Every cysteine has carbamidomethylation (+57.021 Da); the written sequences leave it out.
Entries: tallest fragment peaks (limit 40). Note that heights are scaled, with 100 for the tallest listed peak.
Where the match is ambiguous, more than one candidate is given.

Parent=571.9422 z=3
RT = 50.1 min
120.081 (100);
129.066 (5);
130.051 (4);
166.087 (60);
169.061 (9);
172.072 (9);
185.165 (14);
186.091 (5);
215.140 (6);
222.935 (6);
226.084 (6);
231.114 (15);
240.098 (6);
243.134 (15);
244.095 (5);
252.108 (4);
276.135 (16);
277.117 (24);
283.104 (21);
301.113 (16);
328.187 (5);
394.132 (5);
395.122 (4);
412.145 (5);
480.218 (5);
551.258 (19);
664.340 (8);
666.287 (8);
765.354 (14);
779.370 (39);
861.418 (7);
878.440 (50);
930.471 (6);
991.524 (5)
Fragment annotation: [(120.08, "imm(F)"), (166.09, "y1"), (172.07, "int. GN"), (215.14, "int. LE-28"), (226.08, "int. NE-18"), (243.13, "int. LE"), (244.10, "int. NE"), (252.11, "int. HN"), (276.14, "b5^2"), (277.12, "y2-17"), (283.10, "int. EGN-18"), (301.11, "int. EGN"), (328.19, "int. IDV"), (480.22, "int. HNID"), (551.26, "b5"), (664.34, "b6"), (779.37, "b7"), (861.42, "b8-17"), (878.44, "b8"), (991.52, "b9")]
Proposed peptide: LGEHNIDVLEGNEQF
Match confidence: 0.90
PTMs: none; Formula: C74H112N20O27; Calculated mass: 1712.8006 Da; Precursor mass error: +2.4 ppm; Matched intensity: 80%; Backbone bonds with an ion: 6 of 14; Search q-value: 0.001; Source protein: Trypsin (P00761); Neutral mass: 1712.805 Da; Specificity: one end was not made by the enzyme

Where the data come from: The digesting enzyme was trypsin. The technique used to fragment the peptides was HCD.